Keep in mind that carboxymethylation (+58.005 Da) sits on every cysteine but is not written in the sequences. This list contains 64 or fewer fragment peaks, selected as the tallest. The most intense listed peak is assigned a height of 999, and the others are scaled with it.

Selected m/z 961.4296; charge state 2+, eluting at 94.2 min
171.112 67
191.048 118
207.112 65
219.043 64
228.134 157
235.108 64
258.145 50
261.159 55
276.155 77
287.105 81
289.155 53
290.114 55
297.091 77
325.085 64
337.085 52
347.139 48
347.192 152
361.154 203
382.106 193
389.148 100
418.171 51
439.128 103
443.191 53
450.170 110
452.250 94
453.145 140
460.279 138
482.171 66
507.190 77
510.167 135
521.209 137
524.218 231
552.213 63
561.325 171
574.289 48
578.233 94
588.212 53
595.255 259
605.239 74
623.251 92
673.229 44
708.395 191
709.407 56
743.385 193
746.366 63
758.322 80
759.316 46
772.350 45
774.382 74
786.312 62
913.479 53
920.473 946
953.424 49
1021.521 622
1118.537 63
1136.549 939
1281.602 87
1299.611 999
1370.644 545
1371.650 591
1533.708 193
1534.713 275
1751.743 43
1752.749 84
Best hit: GIGCYAYDTPDFTLAEK 0.99
Modified residues: only the fixed ones
Chemical formula: C86H124N18O30S
Theoretical neutral mass: 1920.8451 Da
Bonds covered: 13 of 16
Neutral mass: 1920.845 Da
Stretches of unproven order: G1-I2, P10-D11, E16-K17
Annotated peaks:
171.112 67 b2
191.048 118 internal-GC-CO
207.112 65 internal-YA-CO
219.043 64 internal-GC
228.134 157 b3
235.108 64 internal-YA
258.145 50 y2-H2O
261.159 55 ?
276.155 77 y2
287.105 81 ?
289.155 53 ?
290.114 55 ?
297.091 77 internal-CY-CO
325.085 64 internal-CY
337.085 52 ?
347.139 48 ?
347.192 152 y3
361.154 203 a4
382.106 193 internal-GCY
389.148 100 b4
418.171 51 ?
439.128 103 ?
443.191 53 ?
450.170 110 ?
452.250 94 ?
453.145 140 internal-GCYA
460.279 138 y4
482.171 66 ?
507.190 77 ?
510.167 135 ?
521.209 137 ?
524.218 231 a5
552.213 63 b5
561.325 171 y5
574.289 48 internal-PDFTL
578.233 94 ?
588.212 53 ?
595.255 259 a6
605.239 74 b6-H2O
623.251 92 b6
673.229 44 ?
708.395 191 y6
709.407 56 ?
743.385 193 ?
746.366 63 ?
758.322 80 a7
759.316 46 ?
772.350 45 ?
774.382 74 ?
786.312 62 b7
913.479 53 ?
920.473 946 y8
953.424 49 ?
1021.521 622 y9
1118.537 63 y10-H2O
1136.549 939 y10
1281.602 87 y11-H2O
1299.611 999 y11
1370.644 545 y12
1371.650 591 y12+i
1533.708 193 y13
1534.713 275 y13+i
1751.743 43 y15
1752.749 84 y15+i

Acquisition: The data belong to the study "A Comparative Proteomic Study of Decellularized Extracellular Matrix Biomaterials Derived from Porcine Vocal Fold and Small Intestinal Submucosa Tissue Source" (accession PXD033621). Species: Sus scrofa. Recorded for this sample: material: vocal fold; treatment: decellularized. Proteolysis was carried out with trypsin. What were the spectra measured on? Orbitrap Fusion.